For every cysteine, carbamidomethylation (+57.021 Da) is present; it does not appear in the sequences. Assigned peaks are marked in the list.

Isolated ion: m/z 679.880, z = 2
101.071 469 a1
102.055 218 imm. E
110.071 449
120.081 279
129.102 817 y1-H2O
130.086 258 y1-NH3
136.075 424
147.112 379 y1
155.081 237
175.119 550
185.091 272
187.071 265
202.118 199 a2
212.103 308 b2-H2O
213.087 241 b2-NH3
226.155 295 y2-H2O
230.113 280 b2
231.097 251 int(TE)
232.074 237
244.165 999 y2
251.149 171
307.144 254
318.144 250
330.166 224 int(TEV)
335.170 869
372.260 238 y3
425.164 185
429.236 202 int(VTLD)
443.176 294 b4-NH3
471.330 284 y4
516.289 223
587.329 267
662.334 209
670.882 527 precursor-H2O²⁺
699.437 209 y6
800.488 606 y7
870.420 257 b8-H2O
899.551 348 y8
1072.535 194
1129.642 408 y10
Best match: QTTEVTLDVKPK (near certain)
PTMs: none
Elemental formula: C59H103N15O21
Cleavages seen: 8 of 11

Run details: Enzyme used for proteolysis: trypsin. Spectra from Q Exactive HF-X, fragmentation method HCD.